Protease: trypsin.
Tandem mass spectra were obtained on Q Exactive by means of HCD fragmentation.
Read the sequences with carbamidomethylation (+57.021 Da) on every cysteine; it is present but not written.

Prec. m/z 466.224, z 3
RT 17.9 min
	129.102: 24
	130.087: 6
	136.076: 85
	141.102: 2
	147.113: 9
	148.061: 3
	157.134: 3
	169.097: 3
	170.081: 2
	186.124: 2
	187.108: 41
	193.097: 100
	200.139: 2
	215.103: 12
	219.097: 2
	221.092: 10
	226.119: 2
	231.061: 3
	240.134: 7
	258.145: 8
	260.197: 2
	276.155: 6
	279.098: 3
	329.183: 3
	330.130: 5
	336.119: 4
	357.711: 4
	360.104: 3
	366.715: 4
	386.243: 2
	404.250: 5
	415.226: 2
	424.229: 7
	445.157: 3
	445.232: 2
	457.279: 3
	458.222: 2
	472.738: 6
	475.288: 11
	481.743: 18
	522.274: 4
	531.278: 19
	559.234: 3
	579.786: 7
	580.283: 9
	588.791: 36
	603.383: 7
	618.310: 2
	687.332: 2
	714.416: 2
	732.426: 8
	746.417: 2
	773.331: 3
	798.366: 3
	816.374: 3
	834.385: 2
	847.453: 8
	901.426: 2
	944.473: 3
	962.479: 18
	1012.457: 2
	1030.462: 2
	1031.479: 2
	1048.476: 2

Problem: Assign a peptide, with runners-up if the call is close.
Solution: GYN(+0.98)VN(+0.98)DEKAKEK
Certainty: 0.99

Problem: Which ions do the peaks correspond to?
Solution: y1-H2O = 129.10; y1-NH3 = 130.09; Y immonium = 136.08; y1 = 147.11; internal N(+0.98)V-CO = 187.11; a2 = 193.10; internal KA = 200.14; internal N(+0.98)V = 215.10; b2 = 221.09; internal N(+0.98)D = 231.06; y2-H2O = 258.15; y2 = 276.16; internal YN(+0.98) = 279.10; internal EKA = 329.18; internal N(+0.98)VN(+0.98) = 330.13; b3 = 336.12; y6-H2O++ = 357.71; internal N(+0.98)DE = 360.10; y6++ = 366.72; y3-H2O = 386.24; y3 = 404.25; y7-H2O++ = 415.23; y7++ = 424.23; internal N(+0.98)VN(+0.98)D = 445.16; y4-H2O = 457.28; y8-H2O++ = 472.74; y4 = 475.29; y8++ = 481.74; y9-H2O++ = 522.27; y9++ = 531.28; y10-H2O++ = 579.79; y10-NH3++ = 580.28; y10++ = 588.79; y5 = 603.38; y6-H2O = 714.42; y6 = 732.43; y7 = 847.45; y8-H2O = 944.47; y8 = 962.48

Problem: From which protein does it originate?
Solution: Brain acid soluble protein 1 (BASP1, P80723), residues 11 to 22.

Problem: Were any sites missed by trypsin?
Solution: 2: after K8 and K10.

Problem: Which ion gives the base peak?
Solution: The annotation at m/z 193.097 is a2, which stands for the first 2 residues (GY), charge 1+, minus CO.

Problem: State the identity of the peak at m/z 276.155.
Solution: You are looking at y2 at m/z 276.155, which corresponds to the last 2 residues (EK), charge 1+.